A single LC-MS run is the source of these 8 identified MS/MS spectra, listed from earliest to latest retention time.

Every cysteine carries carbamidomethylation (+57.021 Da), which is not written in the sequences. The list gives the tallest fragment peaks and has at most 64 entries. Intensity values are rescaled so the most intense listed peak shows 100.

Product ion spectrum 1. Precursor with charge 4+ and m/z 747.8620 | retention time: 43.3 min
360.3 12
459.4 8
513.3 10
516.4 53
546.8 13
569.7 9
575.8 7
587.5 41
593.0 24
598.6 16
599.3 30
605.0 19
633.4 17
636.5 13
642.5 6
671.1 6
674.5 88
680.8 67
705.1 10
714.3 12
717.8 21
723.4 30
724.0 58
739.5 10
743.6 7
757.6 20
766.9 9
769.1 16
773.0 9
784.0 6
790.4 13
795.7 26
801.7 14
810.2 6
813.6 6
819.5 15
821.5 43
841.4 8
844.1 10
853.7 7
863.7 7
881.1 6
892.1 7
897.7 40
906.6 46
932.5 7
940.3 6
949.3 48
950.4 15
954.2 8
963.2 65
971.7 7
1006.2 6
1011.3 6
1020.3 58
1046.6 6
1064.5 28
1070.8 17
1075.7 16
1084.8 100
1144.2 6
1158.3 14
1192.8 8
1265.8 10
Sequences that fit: {"GGQDNSRRLTGQHETSSINEFSAGVANR": "strong"}
Precursor mass error: -0.2 ppm
Backbone bonds with an ion: 11 of 27
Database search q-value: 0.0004
Species: Pogona vitticeps
Order not shown by the fragments: G1-E14, A26-R28
Fragment matches:
360.3 12 y3
459.4 8 y4
513.3 10 b14 3+
516.4 53 y5
546.8 13 b15 3+
569.7 9 none
575.8 7 none
587.5 41 y6
593.0 24 none
598.6 16 none
599.3 30 none
605.0 19 b17 3+
633.4 17 none
636.5 13 none
642.5 6 none
671.1 6 none
674.5 88 y7
680.8 67 b19 3+
705.1 10 none
714.3 12 none
717.8 21 none
723.4 30 b20 3+
724.0 58 none
739.5 10 none
743.6 7 parent-H2O 4+
757.6 20 none
766.9 9 none
769.1 16 b14 2+
773.0 9 none
784.0 6 none
790.4 13 none
795.7 26 none
801.7 14 b22 3+
810.2 6 none
813.6 6 none
819.5 15 b15 2+
821.5 43 y8
841.4 8 none
844.1 10 none
853.7 7 none
863.7 7 none
881.1 6 none
892.1 7 none
897.7 40 b17-H2O 2+
906.6 46 b17 2+
932.5 7 y9-H2O
940.3 6 none
949.3 48 none
950.4 15 none
954.2 8 b18-H2O 2+
963.2 65 b18 2+
971.7 7 none
1006.2 6 none
1011.3 6 b19-H2O 2+
1020.3 58 b19 2+
1046.6 6 y10-H2O
1064.5 28 y10
1070.8 17 none
1075.7 16 b20-H2O 2+
1084.8 100 b20 2+
1144.2 6 none
1158.3 14 b21 2+
1192.8 8 b22-H2O 2+
1265.8 10 b24 2+

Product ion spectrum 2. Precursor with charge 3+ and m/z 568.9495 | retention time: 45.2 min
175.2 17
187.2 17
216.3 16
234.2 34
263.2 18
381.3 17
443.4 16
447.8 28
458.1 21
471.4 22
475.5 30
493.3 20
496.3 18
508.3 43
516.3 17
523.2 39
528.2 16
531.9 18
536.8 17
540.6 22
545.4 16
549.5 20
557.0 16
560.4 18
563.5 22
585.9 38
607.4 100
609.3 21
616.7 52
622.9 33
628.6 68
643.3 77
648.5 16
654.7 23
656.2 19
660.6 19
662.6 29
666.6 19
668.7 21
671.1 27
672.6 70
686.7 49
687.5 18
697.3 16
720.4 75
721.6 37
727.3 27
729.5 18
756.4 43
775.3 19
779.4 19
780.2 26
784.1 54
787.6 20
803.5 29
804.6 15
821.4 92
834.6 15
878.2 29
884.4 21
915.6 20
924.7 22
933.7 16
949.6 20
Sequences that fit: {"FDAHGDIKTIVCNSK": "very strong"}
Precursor mass error: -2.0 ppm
Backbone bonds with an ion: 12 of 14
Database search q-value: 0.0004
Species: Pogona vitticeps
Order not shown by the fragments: H4-G5, C12-N13
Fragment matches:
175.2 17 none
187.2 17 none
216.3 16 none
234.2 34 y2
263.2 18 b2
381.3 17 none
443.4 16 none
447.8 28 none
458.1 21 none
471.4 22 none
475.5 30 y8 2+
493.3 20 b9 2+
496.3 18 none
508.3 43 y4
516.3 17 none
523.2 39 none
528.2 16 b5
531.9 18 y9 2+
536.8 17 none
540.6 22 none
545.4 16 none
549.5 20 none
557.0 16 none
560.4 18 none
563.5 22 none
585.9 38 none
607.4 100 y5
609.3 21 none
616.7 52 none
622.9 33 none
628.6 68 none
643.3 77 b6
648.5 16 none
654.7 23 none
656.2 19 none
660.6 19 none
662.6 29 none
666.6 19 none
668.7 21 none
671.1 27 none
672.6 70 none
686.7 49 y12 2+
687.5 18 none
697.3 16 none
720.4 75 y6
721.6 37 none
727.3 27 none
729.5 18 none
756.4 43 b7
775.3 19 none
779.4 19 y14 2+
780.2 26 b14 2+
784.1 54 none
787.6 20 none
803.5 29 none
804.6 15 none
821.4 92 y7
834.6 15 none
878.2 29 none
884.4 21 b8
915.6 20 none
924.7 22 none
933.7 16 none
949.6 20 y8

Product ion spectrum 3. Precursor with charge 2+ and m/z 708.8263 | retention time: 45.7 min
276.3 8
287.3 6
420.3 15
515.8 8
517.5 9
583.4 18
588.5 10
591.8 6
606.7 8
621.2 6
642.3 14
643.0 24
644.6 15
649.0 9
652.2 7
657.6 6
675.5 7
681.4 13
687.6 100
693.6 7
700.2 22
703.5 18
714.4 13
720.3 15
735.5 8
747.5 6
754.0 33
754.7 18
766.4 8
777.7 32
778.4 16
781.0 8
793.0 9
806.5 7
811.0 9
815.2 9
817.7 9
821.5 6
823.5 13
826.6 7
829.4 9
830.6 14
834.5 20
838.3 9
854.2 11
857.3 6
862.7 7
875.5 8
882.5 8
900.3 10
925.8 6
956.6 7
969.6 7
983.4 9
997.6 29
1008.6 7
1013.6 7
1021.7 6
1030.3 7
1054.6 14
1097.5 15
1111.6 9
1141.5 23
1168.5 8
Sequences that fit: {"FKKLADMYGGGDD": "very strong"}
Precursor mass error: -0.8 ppm
Backbone bonds with an ion: 10 of 12
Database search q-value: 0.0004
Species: Pogona vitticeps
Order not shown by the fragments: F1-K2
Fragment matches:
276.3 8 b2
287.3 6 none
420.3 15 y5
515.8 8 none
517.5 9 b4
583.4 18 y6
588.5 10 b5
591.8 6 none
606.7 8 none
621.2 6 none
642.3 14 none
643.0 24 none
644.6 15 none
649.0 9 none
652.2 7 none
657.6 6 none
675.5 7 a6
681.4 13 none
687.6 100 none
693.6 7 none
700.2 22 parent-H2O 2+
703.5 18 b6
714.4 13 y7
720.3 15 none
735.5 8 none
747.5 6 none
754.0 33 none
754.7 18 none
766.4 8 none
777.7 32 none
778.4 16 none
781.0 8 none
793.0 9 none
806.5 7 a7
811.0 9 none
815.2 9 none
817.7 9 none
821.5 6 none
823.5 13 none
826.6 7 none
829.4 9 y8
830.6 14 none
834.5 20 b7
838.3 9 none
854.2 11 none
857.3 6 none
862.7 7 none
875.5 8 none
882.5 8 y9-H2O
900.3 10 y9
925.8 6 none
956.6 7 none
969.6 7 a8
983.4 9 none
997.6 29 b8
1008.6 7 none
1013.6 7 y10
1021.7 6 none
1030.3 7 none
1054.6 14 b9
1097.5 15 none
1111.6 9 b10
1141.5 23 y11
1168.5 8 b11

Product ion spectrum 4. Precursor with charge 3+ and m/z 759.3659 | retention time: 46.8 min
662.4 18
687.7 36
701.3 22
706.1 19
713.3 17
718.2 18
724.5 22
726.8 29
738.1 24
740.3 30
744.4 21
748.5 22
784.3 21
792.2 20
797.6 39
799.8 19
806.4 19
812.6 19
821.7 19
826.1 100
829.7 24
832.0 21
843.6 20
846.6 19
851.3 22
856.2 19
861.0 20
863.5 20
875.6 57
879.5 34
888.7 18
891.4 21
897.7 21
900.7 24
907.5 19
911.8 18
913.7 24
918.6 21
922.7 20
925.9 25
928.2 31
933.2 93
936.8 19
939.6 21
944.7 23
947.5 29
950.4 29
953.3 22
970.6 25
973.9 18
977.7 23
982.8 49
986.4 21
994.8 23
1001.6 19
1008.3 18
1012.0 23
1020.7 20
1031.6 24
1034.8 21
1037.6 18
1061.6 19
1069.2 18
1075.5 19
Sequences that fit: {"TGGPVDVGPEYEKNMNEQIAK": "strong"}
Precursor mass error: -1.4 ppm
Backbone bonds with an ion: 8 of 20
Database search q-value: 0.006
Species: Pogona vitticeps
Order not shown by the fragments: T1-G3, P9-E12, N14-K21
Fragment matches:
662.4 18 none
687.7 36 y18 3+
701.3 22 none
706.1 19 none
713.3 17 none
718.2 18 none
724.5 22 none
726.8 29 none
738.1 24 none
740.3 30 none
744.4 21 none
748.5 22 none
784.3 21 none
792.2 20 none
797.6 39 y13 2+
799.8 19 none
806.4 19 none
812.6 19 none
821.7 19 none
826.1 100 y14 2+
829.7 24 none
832.0 21 none
843.6 20 none
846.6 19 none
851.3 22 none
856.2 19 none
861.0 20 none
863.5 20 none
875.6 57 y15 2+
879.5 34 none
888.7 18 none
891.4 21 none
897.7 21 none
900.7 24 none
907.5 19 none
911.8 18 none
913.7 24 none
918.6 21 none
922.7 20 none
925.9 25 none
928.2 31 none
933.2 93 y16 2+
936.8 19 none
939.6 21 none
944.7 23 none
947.5 29 y8
950.4 29 none
953.3 22 none
970.6 25 none
973.9 18 none
977.7 23 none
982.8 49 y17 2+
986.4 21 none
994.8 23 none
1001.6 19 none
1008.3 18 none
1012.0 23 none
1020.7 20 none
1031.6 24 none
1034.8 21 none
1037.6 18 none
1061.6 19 none
1069.2 18 none
1075.5 19 y9

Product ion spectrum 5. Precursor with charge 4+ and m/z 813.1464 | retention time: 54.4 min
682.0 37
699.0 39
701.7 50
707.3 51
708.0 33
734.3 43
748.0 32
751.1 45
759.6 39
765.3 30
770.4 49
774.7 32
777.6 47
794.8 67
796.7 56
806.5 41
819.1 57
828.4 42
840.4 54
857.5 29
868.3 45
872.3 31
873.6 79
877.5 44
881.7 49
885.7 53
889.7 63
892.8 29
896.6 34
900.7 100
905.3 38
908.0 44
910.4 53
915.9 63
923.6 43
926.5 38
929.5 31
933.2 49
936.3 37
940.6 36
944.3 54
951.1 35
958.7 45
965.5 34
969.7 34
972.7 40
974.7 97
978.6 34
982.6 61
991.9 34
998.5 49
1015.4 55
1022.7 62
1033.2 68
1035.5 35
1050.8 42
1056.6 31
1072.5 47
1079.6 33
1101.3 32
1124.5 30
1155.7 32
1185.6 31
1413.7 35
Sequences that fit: {"SVAANAEDKWISFSDQSPENVTPEVTSRGK": "strong"}
Precursor mass error: -0.6 ppm
Backbone bonds with an ion: 6 of 29
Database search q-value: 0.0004
Species: Pogona vitticeps
Order not shown by the fragments: S1-W10, S12-F13, S14-S17, P18-V21, P23-K30
Fragment matches:
682.0 37 none
699.0 39 none
701.7 50 none
707.3 51 none
708.0 33 none
734.3 43 none
748.0 32 none
751.1 45 none
759.6 39 none
765.3 30 none
770.4 49 none
774.7 32 none
777.6 47 none
794.8 67 none
796.7 56 none
806.5 41 none
819.1 57 none
828.4 42 none
840.4 54 none
857.5 29 none
868.3 45 none
872.3 31 none
873.6 79 y8
877.5 44 none
881.7 49 none
885.7 53 none
889.7 63 none
892.8 29 none
896.6 34 none
900.7 100 none
905.3 38 none
908.0 44 none
910.4 53 none
915.9 63 y17 2+
923.6 43 none
926.5 38 none
929.5 31 none
933.2 49 none
936.3 37 none
940.6 36 none
944.3 54 none
951.1 35 none
958.7 45 none
965.5 34 none
969.7 34 none
972.7 40 none
974.7 97 y9
978.6 34 none
982.6 61 none
991.9 34 none
998.5 49 none
1015.4 55 none
1022.7 62 none
1033.2 68 y19 2+
1035.5 35 none
1050.8 42 none
1056.6 31 none
1072.5 47 b10
1079.6 33 none
1101.3 32 none
1124.5 30 none
1155.7 32 none
1185.6 31 b11
1413.7 35 y13

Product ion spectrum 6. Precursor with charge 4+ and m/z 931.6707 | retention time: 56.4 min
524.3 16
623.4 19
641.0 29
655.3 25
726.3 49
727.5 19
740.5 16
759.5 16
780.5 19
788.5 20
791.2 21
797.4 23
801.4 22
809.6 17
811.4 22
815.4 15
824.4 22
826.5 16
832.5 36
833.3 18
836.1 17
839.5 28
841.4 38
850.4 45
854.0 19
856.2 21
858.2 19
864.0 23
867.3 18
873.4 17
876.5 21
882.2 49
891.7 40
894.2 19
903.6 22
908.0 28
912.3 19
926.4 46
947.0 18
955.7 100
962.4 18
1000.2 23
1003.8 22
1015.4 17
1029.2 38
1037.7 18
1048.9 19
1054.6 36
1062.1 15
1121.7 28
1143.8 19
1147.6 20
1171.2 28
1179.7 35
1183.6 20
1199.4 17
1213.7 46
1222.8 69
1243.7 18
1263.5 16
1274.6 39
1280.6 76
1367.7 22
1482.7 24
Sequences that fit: {"TPVQDHRSPEQSTMSVEFGQDSPEQSLAMDFSR": "very strong"}
Precursor mass error: -1.1 ppm
Backbone bonds with an ion: 14 of 32
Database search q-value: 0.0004
Species: Pogona vitticeps
Order not shown by the fragments: T1-E10, Q11-S15, V16-E17, G19-Q20, D30-R33
Fragment matches:
524.3 16 y4
623.4 19 none
641.0 29 y11 2+
655.3 25 y5
726.3 49 y6
727.5 19 y6 iso1
740.5 16 none
759.5 16 none
780.5 19 none
788.5 20 none
791.2 21 none
797.4 23 none
801.4 22 none
809.6 17 none
811.4 22 none
815.4 15 none
824.4 22 none
826.5 16 none
832.5 36 none
833.3 18 none
836.1 17 none
839.5 28 y7
841.4 38 b15 2+
850.4 45 none
854.0 19 none
856.2 21 none
858.2 19 none
864.0 23 none
867.3 18 none
873.4 17 none
876.5 21 none
882.2 49 none
891.7 40 none
894.2 19 none
903.6 22 none
908.0 28 y16 2+
912.3 19 none
926.4 46 y8
947.0 18 none
955.7 100 b17 2+
962.4 18 none
1000.2 23 none
1003.8 22 none
1015.4 17 none
1029.2 38 b18 2+
1037.7 18 none
1048.9 19 none
1054.6 36 y9
1062.1 15 none
1121.7 28 b20 2+
1143.8 19 none
1147.6 20 b10
1171.2 28 none
1179.7 35 none
1183.6 20 y10
1199.4 17 none
1213.7 46 b22-H2O 2+
1222.8 69 b22 2+
1243.7 18 none
1263.5 16 y11-NH3
1274.6 39 none
1280.6 76 y11
1367.7 22 y12
1482.7 24 y13

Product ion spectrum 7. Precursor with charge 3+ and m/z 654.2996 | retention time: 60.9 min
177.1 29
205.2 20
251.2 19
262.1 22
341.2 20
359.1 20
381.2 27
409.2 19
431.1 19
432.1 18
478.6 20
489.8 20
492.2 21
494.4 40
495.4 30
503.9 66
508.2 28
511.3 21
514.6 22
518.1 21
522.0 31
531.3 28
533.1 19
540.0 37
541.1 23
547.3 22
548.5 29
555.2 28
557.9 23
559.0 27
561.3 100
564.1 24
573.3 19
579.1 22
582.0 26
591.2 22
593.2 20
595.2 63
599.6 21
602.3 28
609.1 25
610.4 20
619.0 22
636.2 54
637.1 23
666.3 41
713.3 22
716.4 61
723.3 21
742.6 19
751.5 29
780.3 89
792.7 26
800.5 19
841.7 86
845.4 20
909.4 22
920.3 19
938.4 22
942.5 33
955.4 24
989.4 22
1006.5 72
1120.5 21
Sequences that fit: {"GFGFITFANPENASDAM[+15.9949]R": "very strong"}
Precursor mass error: -0.8 ppm
Backbone bonds with an ion: 10 of 17
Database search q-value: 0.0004
Species: Pogona vitticeps
Order not shown by the fragments: G1-F2, I5-A8, D15-R18
Fragment matches:
177.1 29 a2
205.2 20 b2
251.2 19 none
262.1 22 b3
341.2 20 none
359.1 20 none
381.2 27 none
409.2 19 b4
431.1 19 none
432.1 18 none
478.6 20 none
489.8 20 none
492.2 21 none
494.4 40 none
495.4 30 none
503.9 66 y9 2+
508.2 28 y4
511.3 21 none
514.6 22 none
518.1 21 none
522.0 31 none
531.3 28 none
533.1 19 none
540.0 37 none
541.1 23 none
547.3 22 none
548.5 29 none
555.2 28 none
557.9 23 none
559.0 27 none
561.3 100 none
564.1 24 none
573.3 19 none
579.1 22 none
582.0 26 none
591.2 22 none
593.2 20 none
595.2 63 y5
599.6 21 none
602.3 28 none
609.1 25 none
610.4 20 none
619.0 22 none
636.2 54 none
637.1 23 none
666.3 41 y6
713.3 22 none
716.4 61 none
723.3 21 none
742.6 19 none
751.5 29 none
780.3 89 y7
792.7 26 none
800.5 19 none
841.7 86 none
845.4 20 none
909.4 22 y8
920.3 19 none
938.4 22 none
942.5 33 none
955.4 24 b9
989.4 22 y9-NH3
1006.5 72 y9
1120.5 21 y10

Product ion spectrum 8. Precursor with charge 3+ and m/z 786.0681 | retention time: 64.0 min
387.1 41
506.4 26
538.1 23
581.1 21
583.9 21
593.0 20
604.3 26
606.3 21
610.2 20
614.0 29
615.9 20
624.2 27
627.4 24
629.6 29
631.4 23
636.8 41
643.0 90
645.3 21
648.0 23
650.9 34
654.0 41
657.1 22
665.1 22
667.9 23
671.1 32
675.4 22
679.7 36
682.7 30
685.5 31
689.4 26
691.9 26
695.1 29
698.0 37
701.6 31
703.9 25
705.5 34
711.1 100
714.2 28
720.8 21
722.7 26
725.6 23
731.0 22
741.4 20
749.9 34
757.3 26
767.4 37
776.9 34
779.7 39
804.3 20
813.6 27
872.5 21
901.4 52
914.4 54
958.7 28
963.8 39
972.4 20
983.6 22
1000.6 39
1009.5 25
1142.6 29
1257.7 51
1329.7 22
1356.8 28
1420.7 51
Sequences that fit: {"SGGDETKLLVVDDLTDEFFKK": "strong"}
Precursor mass error: -0.9 ppm
Backbone bonds with an ion: 10 of 20
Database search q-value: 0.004
Species: Pogona vitticeps
Order not shown by the fragments: G2-T6, D16-K21
Fragment matches:
387.1 41 none
506.4 26 none
538.1 23 none
581.1 21 none
583.9 21 none
593.0 20 none
604.3 26 y15 3+
606.3 21 none
610.2 20 none
614.0 29 none
615.9 20 none
624.2 27 none
627.4 24 none
629.6 29 y10 2+
631.4 23 none
636.8 41 none
643.0 90 none
645.3 21 none
648.0 23 none
650.9 34 none
654.0 41 none
657.1 22 none
665.1 22 none
667.9 23 none
671.1 32 none
675.4 22 b7
679.7 36 none
682.7 30 none
685.5 31 none
689.4 26 none
691.9 26 none
695.1 29 none
698.0 37 none
701.6 31 none
703.9 25 none
705.5 34 none
711.1 100 none
714.2 28 none
720.8 21 none
722.7 26 none
725.6 23 none
731.0 22 none
741.4 20 none
749.9 34 none
757.3 26 y20 3+
767.4 37 none
776.9 34 none
779.7 39 none
804.3 20 none
813.6 27 y6
872.5 21 none
901.4 52 b9
914.4 54 y7
958.7 28 none
963.8 39 none
972.4 20 none
983.6 22 none
1000.6 39 b10
1009.5 25 y8-H2O
1142.6 29 y9
1257.7 51 y10
1329.7 22 b13
1356.8 28 y11
1420.7 51 none

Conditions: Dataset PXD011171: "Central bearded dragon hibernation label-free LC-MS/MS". Species sampled: Pogona vitticeps. Digestion: trypsin. The experiment used Orbitrap Fusion Lumos as its mass spectrometer. Expect fragment mass errors of up to 0.5 m/z.